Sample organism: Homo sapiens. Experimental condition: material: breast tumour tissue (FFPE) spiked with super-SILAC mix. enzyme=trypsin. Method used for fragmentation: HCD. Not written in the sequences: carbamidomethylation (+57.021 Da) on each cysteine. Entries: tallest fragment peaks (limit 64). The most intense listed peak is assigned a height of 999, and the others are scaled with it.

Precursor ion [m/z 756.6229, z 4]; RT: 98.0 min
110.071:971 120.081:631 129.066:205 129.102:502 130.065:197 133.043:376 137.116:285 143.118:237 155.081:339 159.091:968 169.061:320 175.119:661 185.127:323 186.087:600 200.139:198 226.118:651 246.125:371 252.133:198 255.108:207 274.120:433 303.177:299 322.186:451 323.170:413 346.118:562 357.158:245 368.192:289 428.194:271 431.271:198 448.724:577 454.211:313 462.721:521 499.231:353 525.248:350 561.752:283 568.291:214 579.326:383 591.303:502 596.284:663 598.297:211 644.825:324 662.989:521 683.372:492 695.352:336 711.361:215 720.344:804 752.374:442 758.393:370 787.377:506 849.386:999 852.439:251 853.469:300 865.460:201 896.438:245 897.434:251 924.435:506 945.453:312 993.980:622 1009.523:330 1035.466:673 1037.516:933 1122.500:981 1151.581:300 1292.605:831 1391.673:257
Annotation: immonium H 110.071, GA internal 129.066, immonium C(cam) 133.043, PG internal 155.081, immonium W 159.091, b2-NH3 169.061, y1 175.119, b2 186.087, PGA internal 226.118, CI-CO internal 246.125, PPG internal 252.133, CI internal 274.120, y2 303.177, AHL internal 322.186, PPGA internal 323.170, b3 346.118, PGAM internal 357.158, PGAMA internal 428.194, y3 431.271, b8-NH3(2+) 454.211, b8(2+) 462.721, PGAMAA internal 499.231, PPGAMA internal 525.248, y8(2+) 561.752, y4 591.303, b12(2+) 644.825, y18(3+) 662.989, y5 720.344, b7 787.377, y6 849.386, a8 896.438, a8 iso1 897.434, b8 924.435, y17(2+) 945.453, y18(2+) 993.980, a9 1009.523, y7 1035.466, b9 1037.516, y8 1122.500, y10 1292.605, y11 1391.673
Possible peptides:
- GQCIKEAHLPPGAMAAVGLSWEECKQR (very high)
Error: +1.6 ppm; Intensity explained: 72%; Cleavages seen: 17 of 26; Measured neutral mass: 3022.462 Da